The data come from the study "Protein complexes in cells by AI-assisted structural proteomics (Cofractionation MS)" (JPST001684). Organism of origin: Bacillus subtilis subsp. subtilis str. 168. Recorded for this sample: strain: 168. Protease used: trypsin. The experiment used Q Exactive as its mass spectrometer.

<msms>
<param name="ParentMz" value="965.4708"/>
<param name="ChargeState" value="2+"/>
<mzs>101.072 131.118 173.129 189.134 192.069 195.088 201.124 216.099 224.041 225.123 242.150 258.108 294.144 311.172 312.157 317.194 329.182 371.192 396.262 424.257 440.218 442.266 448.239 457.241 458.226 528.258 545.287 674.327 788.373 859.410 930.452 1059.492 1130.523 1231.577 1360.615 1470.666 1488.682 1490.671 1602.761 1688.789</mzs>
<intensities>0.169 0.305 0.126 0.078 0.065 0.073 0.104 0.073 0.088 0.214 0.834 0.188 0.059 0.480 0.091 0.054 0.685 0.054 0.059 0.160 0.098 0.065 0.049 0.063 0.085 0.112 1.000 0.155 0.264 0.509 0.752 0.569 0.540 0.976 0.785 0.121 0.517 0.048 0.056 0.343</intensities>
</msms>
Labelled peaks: y(1) +R(me) at 189.13, y(2) +Q at 317.19, y(3) +M at 448.24, y(4) +P at 545.29, y(5) +E at 674.33, y(6) +N at 788.37, y(7) +A at 859.41, y(8) +A at 930.45, y(9) +E at 1059.49, y(10) +A at 1130.52, y(11) +T at 1231.58, y(12) +E at 1360.62, y(13) +Q at 1488.68, y(15) +SL at 1688.79, b(2) +LQ at 242.15, b(3) +S at 329.18, b(4) +L at 442.27, y(4)-NH3 at 528.26, y(13)-H2O at 1470.67, b(2)-NH3 at 225.12, b(3)-H2O at 311.17, b(3)-NH3 at 312.16, b(4)-H2O at 424.26, SL-CO internal at 173.13, SL internal at 201.12, QS internal at 216.10, QE internal at 258.11, LQE internal at 371.19, QSLQ internal at 457.24, SLQE internal at 458.23, imm(Q) at 101.07
Proposed peptides: {"LQSLQETAEAANEPMQR(me)": "probable, 90%"}
Molecular formula: C79H132N24O30S | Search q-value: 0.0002 | Measured neutral mass: 1928.927 Da